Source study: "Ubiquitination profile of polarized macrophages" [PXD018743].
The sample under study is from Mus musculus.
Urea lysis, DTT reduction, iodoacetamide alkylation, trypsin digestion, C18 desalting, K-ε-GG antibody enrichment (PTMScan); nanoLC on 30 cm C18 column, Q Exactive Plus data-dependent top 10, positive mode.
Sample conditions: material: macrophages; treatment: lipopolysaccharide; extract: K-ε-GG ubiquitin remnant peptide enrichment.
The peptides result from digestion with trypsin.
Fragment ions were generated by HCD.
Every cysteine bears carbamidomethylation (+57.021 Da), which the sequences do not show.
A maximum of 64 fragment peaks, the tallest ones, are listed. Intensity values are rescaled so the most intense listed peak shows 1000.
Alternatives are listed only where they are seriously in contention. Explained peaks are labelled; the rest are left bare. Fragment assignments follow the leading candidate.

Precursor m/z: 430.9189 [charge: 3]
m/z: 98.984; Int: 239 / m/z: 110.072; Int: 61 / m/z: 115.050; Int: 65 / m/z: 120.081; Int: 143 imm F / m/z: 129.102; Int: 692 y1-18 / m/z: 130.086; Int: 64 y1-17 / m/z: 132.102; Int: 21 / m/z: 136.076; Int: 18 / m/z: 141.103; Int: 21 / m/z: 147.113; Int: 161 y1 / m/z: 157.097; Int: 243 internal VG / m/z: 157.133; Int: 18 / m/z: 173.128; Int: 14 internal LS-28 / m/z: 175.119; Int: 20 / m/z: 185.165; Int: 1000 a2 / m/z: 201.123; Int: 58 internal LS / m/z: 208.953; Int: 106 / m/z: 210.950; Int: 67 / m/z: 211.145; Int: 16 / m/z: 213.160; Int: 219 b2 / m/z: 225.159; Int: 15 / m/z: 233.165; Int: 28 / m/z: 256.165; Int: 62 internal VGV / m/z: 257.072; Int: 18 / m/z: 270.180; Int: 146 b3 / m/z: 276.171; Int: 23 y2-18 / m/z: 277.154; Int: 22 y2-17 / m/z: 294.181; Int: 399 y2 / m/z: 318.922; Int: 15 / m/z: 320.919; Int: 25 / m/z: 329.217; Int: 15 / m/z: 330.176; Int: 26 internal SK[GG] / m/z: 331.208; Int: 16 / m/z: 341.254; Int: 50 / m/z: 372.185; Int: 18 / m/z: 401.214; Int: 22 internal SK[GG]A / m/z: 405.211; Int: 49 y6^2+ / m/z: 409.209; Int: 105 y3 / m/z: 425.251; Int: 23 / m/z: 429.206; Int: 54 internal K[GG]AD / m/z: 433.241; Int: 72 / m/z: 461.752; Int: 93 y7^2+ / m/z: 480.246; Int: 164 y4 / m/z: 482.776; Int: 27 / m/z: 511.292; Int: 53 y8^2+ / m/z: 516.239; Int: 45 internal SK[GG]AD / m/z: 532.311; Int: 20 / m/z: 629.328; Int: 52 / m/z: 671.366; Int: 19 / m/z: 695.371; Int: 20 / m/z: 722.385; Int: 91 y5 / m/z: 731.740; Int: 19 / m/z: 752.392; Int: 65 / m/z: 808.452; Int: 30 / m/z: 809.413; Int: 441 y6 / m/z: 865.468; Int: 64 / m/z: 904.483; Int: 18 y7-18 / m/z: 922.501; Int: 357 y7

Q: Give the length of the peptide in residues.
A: A total of 11 residues.

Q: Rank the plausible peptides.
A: LVGVLSK[GG]ADFK - confident

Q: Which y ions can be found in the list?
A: y1, y2, y3, y4, y5, y6, y7 and y8.

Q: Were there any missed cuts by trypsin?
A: Zero.

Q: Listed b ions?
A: b2 and b3.

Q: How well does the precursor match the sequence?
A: That is an error of +0.4 ppm, since the calculated m/z is 430.9187.